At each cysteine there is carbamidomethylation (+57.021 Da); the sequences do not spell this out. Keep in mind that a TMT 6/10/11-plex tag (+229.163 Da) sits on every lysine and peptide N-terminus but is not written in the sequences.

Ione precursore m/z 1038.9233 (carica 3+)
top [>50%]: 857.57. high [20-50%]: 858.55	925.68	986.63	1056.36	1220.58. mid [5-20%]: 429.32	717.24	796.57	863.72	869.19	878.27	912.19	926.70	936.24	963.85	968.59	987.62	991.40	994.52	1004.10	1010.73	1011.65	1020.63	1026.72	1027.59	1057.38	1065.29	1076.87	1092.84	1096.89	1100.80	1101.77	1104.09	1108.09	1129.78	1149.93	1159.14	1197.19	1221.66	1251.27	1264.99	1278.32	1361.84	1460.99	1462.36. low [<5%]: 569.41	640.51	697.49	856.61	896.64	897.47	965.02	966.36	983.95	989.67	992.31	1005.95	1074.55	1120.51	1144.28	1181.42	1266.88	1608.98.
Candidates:
1. LLLAGVEIPEPVFFCTIEPPSLSK, 0.90
PTMs: only the fixed ones | Elemental formula: C141[13C]8H238N28[15N]2O39S | Error: -0.4 ppm | Intensity explained: 56% | Bonds covered: 10 of 23 | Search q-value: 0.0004 | Source protein: Ribosome-releasing factor 2, mitochondrial (GFM2, Q969S9) | Location: 478-501 | Neutral mass: 3113.748 Da | Stretches of unproven order: L1-L3, I8-P11, C15-I17, P19-K24
Identified fragments:
  857.57 y6
  925.68 b7
  1056.36 b17-H2O++
  858.55 y6 M+1
  986.63 y7
  429.32 y6++
  1129.78 b18++
  796.57 b6
  926.70 b7 M+1
  1065.29 b17++
  1264.99 y21-H2O++ or b10
  1460.99 b12
  1020.63 b8-H2O
  878.27 b14++
  987.62 y7 M+1
  968.59 y7-H2O
  1361.84 b11
  1010.73 a8
  640.51 b4
  697.49 b5
  569.41 b3

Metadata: Biological source: Homo sapiens. Digestion of the proteins employed trypsin. Recorded with CID fragmentation (instrument: Orbitrap Fusion). Expect fragment mass errors of up to 0.5 m/z.